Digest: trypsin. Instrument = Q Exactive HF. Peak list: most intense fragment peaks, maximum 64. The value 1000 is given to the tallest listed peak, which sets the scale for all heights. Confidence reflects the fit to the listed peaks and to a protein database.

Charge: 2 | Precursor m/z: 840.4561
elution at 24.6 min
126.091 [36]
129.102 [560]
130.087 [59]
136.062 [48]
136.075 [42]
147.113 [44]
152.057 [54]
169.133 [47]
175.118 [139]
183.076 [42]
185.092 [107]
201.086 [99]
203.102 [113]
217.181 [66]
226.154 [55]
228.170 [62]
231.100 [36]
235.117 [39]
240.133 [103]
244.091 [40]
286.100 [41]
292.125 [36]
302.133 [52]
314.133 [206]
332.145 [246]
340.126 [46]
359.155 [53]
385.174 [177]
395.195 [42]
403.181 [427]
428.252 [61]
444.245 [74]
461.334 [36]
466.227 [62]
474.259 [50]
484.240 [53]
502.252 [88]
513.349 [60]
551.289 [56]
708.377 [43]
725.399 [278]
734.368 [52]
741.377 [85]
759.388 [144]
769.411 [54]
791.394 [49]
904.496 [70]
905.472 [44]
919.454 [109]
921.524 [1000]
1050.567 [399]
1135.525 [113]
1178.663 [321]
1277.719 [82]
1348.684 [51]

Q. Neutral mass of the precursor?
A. Computed: 1678.898 Da. Method: (m/z − 1.00728) × 2.

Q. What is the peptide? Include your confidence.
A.
1. TTEAVKEPVPSTHKR | 0.99

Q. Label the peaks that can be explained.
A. 175.118 (y1), 183.076 (internal-EA-H2O), 185.092 (b2-H2O), 201.086 (internal-EA), 203.102 (b2), 228.170 (internal-VK), 302.133 (internal-TEA), 314.133 (b3-H2O), 332.145 (b3), 385.174 (b4-H2O), 403.181 (b4), 428.252 (internal-EAVK), 484.240 (b5-H2O), 502.252 (b5), 551.289 (internal-PSTHK), 708.377 (y6-NH3), 725.399 (y6), 741.377 (b7-H2O), 759.388 (b7), 904.496 (y8-NH3), 921.524 (y8), 1050.567 (y9), 1178.663 (y10), 1277.719 (y11)

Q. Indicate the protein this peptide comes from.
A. Pre-rRNA-processing protein RIX1 (ALT_6445, A0AAN4PMP6, Aspergillus lentulus), residues 653 to 667.

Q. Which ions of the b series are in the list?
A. b2, b3, b4, b5 and b7.

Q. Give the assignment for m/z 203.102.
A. The ion at m/z 203.102 is b2, corresponding to the first 2 residues (TT), charge 1+.